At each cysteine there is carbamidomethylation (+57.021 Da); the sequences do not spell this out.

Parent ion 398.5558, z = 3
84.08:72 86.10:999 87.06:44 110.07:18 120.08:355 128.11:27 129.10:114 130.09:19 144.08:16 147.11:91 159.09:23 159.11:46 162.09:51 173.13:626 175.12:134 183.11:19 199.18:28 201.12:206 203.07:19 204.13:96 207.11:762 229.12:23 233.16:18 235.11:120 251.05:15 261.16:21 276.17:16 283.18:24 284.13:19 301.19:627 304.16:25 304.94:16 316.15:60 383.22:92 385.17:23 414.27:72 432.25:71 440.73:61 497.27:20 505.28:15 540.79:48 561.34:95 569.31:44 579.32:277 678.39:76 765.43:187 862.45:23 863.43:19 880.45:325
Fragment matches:
K-NH3 immonium: 84.08
L/I immonium: 86.10
F immonium: 120.08
a2: 173.13
y1: 175.12
b2-H2O: 183.11
b2: 201.12
internal DS: 203.07
internal LD: 229.12
internal FK: 276.17
y2: 304.16
internal SLD: 316.15
y6(2+): 383.22
y3: 432.25
y7(2+): 440.73
y8(2+): 497.27
y9(2+): 540.79
y4: 579.32
y5: 678.39
y6: 765.43
y7-H2O: 862.45
y7-NH3: 863.43
y7: 880.45
Match: ISLDSVFKER - secure, 99%
Modified residues: none
Elemental formula: C53H88N14O17
Matched intensity: 61%
Cleavages seen: 9 of 9
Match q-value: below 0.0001
Species: Dreissena polymorpha
Precursor neutral mass: 1192.646 Da

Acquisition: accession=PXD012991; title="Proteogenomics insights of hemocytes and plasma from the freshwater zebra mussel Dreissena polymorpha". Sample organism: Dreissena polymorpha. Protein cleavage by trypsin. Tandem mass spectra were obtained on Q Exactive.